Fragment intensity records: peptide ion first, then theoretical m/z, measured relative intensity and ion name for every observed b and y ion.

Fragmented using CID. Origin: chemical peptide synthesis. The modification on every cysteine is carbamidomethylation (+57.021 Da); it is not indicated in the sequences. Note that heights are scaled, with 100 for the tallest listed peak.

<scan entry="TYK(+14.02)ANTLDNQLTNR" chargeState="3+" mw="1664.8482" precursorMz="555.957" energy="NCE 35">
<masses>175.119 265.118 289.162 316.180 347.182 373.201 390.210 403.724 407.229 430.715 461.237 478.266 487.257 503.294 518.259 537.781 582.288 592.309 630.321 631.352 638.830 689.354 693.357 701.376 745.395 746.376 782.908 806.441 860.422 921.468 1035.510</masses>
<heights>2 2 11 3 5 12 100 21 3 10 16 2 3 63 11 8 72 3 43 22 53 10 19 3 11 7 1 13 36 12 2</heights>
<ann>"y1" "b2" "y2" "y5++" "b6++" "y6++" "y3" "b7++" "b3" "y7++" "b8++" "b4" "y8++" "y4" "b9++" "y9++" "b10++" "b5" "y11++" "y5" "b11++" "b12++" "b6" "y12++" "y6" "b13++" "y13++" "b7" "y7" "b8" "b9"</ann>
</scan>

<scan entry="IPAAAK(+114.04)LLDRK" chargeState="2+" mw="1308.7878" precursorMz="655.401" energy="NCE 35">
<masses>211.144 282.181 303.214 333.700 353.218 418.241 424.255 443.777 479.296 514.814 531.325 550.333 582.348 598.859 644.409 666.393 779.477 886.547 892.561 957.584 1007.588 1028.621 1099.658 1163.690 1196.711</masses>
<heights>2 2 23 8 2 7 4 1 3 9 12 9 12 100 10 5 8 7 6 9 20 5 8 4 2</heights>
<ann>"b2" "b3" "y2" "b6++" "b4" "y3" "b5" "y6++" "y7++" "y8++" "y4" "y9++" "b10++" "y10++" "y5" "b6" "b7" "y6" "b8" "y7" "b9" "y8" "y9" "b10" "y10"</ann>
</scan>

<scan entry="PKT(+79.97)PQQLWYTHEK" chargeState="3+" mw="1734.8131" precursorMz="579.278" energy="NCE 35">
<masses>204.088 207.111 226.155 257.635 276.155 316.644 339.166 380.673 407.169 413.214 432.206 437.215 488.748 504.222 514.262 530.255 552.777 611.786 616.807 632.280 662.310 665.333 677.325 730.840 755.840 760.339 795.361 819.887 863.405 873.423 976.489 1059.502 1104.547</masses>
<heights>2 2 25 4 12 12 7 16 14 12 21 23 12 7 41 95 21 4 2 18 9 93 100 9 14 12 18 16 89 18 23 4 7</heights>
<ann>"b3++" "y3++" "b2" "y4++" "y2" "b5++" "y5++" "b6++" "b3" "y3" "y6++" "b7++" "y7++" "b4" "y4" "b8++" "y8++" "b9++" "y9++" "b5" "b10++" "y10++" "y5" "b11++" "y11++" "b6" "b12++" "y12++" "y6" "b7" "y7" "b8" "y8"</ann>
</scan>

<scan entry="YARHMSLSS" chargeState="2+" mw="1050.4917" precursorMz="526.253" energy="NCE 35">
<masses>193.082 235.108 306.166 330.158 373.674 391.209 393.198 409.203 430.216 444.721 473.732 659.308 661.297 746.340 817.398 859.424 946.456</masses>
<heights>7 1 3 4 29 6 8 3 77 4 100 28 5 18 5 25 2</heights>
<ann>"y2" "b2" "y3" "b5++" "b6++" "b3" "y4" "y7++" "b7++" "y8++" "b8++" "b5" "y6" "b6" "y7" "b7" "b8"</ann>
</scan>